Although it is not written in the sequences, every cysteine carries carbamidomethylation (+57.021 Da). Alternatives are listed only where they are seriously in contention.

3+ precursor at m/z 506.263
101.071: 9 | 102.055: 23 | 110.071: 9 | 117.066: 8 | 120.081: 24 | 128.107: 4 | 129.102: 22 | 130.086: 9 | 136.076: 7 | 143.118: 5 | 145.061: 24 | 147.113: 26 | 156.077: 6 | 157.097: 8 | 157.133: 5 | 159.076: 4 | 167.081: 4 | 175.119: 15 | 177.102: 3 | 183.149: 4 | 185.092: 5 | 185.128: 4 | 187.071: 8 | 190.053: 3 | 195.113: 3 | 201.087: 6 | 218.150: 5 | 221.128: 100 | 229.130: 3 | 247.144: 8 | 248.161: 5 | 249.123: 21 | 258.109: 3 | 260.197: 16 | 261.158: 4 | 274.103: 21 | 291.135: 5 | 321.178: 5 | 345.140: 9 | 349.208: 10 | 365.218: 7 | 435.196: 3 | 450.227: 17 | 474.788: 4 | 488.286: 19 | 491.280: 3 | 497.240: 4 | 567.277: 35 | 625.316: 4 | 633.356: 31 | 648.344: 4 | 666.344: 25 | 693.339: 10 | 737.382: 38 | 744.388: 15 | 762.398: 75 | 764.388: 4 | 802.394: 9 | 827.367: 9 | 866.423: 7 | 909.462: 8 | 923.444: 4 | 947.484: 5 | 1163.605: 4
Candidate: QHVKTGEAVSDFAK (99%)
Mods: none
Chemical formula: C66H105N19O22
Calculated monoisotopic mass: 1515.7682 Da
Explained intensity: 31%
Bond coverage: 9 of 13
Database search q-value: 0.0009
Specificity: one end was not made by the enzyme
Order not fixed by the main ion series: Q1-K4, S10-D11
What each peak is:
101.071 a(1)+
102.055 imm. E
110.071 imm. H
120.081 imm. F
129.102 y(1)-H2O+
130.086 y(1)-NH3+
147.113 y(1)+
218.150 y(2)+
247.144 b(4)++
258.109 int. GEA
365.218 y(3)+
567.277 y(5)+
666.344 y(6)+
737.382 y(7)+
866.423 y(8)+
923.444 y(9)+

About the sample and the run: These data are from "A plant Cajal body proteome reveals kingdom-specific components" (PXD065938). Source organism: Nicotiana benthamiana. Sample conditions: material: leaf nuclear fractions and isolated Cajal bodies; extract: fluorescence-activated sorted nuclei and particles, crosslink reversed; method: label-free, Orbitrap Exploris 480, top20 HCD; pooled peak list. The digestion used trypsin. Note that fragments of known charge are reported as if singly charged.